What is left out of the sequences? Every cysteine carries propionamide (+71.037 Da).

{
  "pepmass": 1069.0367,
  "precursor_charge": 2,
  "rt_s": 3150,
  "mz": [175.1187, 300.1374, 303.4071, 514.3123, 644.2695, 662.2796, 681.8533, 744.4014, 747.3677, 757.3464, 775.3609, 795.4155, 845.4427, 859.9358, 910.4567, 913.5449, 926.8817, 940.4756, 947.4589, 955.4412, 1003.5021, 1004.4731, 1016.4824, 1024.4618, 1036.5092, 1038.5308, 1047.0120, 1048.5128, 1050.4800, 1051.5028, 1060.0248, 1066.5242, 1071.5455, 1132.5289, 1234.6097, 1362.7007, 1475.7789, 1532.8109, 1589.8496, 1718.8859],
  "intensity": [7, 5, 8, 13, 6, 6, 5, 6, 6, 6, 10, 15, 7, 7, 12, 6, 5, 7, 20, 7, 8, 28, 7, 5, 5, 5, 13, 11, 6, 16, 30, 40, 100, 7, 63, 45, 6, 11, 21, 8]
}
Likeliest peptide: MSVTEGGIKYPETTEGGRPK
Assignment confidence: 99%
Calculated mass: 2136.0521 Da
Share of listed intensity explained: 79%
Bonds covered: 13 of 19
Species: Homo sapiens
Observed mass: 2136.059 Da
Interpreted peaks:
y10	1071.55
y11	1234.61
y12	1362.70
b10	1066.52
prec-H2O^2	1060.02
y15	1589.85
b18^2	947.46
y15^2	795.42
y5	514.31
y17^2	910.46
y14	1532.81
b10-H2O	1048.51
b8	775.36
y16	1718.89
y19^2	1003.50
y16^2	859.94
y8	845.44
b8-H2O	757.35
b7	662.28
a8	747.37
y13	1475.78
b7-H2O	644.27
y7	744.40
b3-H2O	300.14
y12^2	681.85
a10	1038.53

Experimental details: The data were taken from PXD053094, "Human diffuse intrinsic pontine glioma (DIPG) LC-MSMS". In terms of species, the sample is from Homo sapiens. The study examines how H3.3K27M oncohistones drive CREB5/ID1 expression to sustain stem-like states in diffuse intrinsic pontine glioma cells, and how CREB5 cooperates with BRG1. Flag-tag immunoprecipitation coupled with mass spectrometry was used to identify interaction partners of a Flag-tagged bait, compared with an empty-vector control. The sample: material: anti-Flag immunoprecipitate from whole-cell lysate; extract: Flag affinity pull-down, SDS-PAGE gel bands. The protease used was trypsin. Spectra were recorded on Q Exactive HF using HCD fragmentation.